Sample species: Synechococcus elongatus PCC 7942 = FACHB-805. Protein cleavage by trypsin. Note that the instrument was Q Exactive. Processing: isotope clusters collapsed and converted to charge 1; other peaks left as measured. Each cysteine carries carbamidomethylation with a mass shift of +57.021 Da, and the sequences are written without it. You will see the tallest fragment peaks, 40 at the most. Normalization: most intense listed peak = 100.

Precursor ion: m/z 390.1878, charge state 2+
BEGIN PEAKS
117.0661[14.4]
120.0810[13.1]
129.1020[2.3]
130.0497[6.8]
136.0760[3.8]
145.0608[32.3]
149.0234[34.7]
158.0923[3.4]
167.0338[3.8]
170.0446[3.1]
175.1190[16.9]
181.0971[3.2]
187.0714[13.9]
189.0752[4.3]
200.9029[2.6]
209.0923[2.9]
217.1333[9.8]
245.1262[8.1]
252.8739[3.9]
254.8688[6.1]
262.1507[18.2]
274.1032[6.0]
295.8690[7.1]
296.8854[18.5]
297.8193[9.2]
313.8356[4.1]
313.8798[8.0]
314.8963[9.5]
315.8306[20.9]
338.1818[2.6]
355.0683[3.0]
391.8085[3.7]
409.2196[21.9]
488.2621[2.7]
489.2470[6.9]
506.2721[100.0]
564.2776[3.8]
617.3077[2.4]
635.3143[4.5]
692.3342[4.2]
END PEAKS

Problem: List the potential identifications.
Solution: SGEPFSR, almost certain, 99%

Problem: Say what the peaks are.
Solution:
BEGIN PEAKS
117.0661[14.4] a2
120.0810[13.1] imm. F
129.1020[2.3] unknown
130.0497[6.8] unknown
136.0760[3.8] unknown
145.0608[32.3] b2
149.0234[34.7] unknown
158.0923[3.4] y1-NH3
167.0338[3.8] unknown
170.0446[3.1] unknown
175.1190[16.9] y1
181.0971[3.2] unknown
187.0714[13.9] int GE
189.0752[4.3] unknown
200.9029[2.6] unknown
209.0923[2.9] unknown
217.1333[9.8] unknown
245.1262[8.1] y2-NH3
252.8739[3.9] unknown
254.8688[6.1] unknown
262.1507[18.2] y2
274.1032[6.0] b3
295.8690[7.1] unknown
296.8854[18.5] unknown
297.8193[9.2] unknown
313.8356[4.1] unknown
313.8798[8.0] unknown
314.8963[9.5] unknown
315.8306[20.9] unknown
338.1818[2.6] unknown
355.0683[3.0] unknown
391.8085[3.7] unknown
409.2196[21.9] y3
488.2621[2.7] y4-H2O
489.2470[6.9] y4-NH3
506.2721[100.0] y4
564.2776[3.8] unknown
617.3077[2.4] y5-H2O
635.3143[4.5] y5
692.3342[4.2] y6
END PEAKS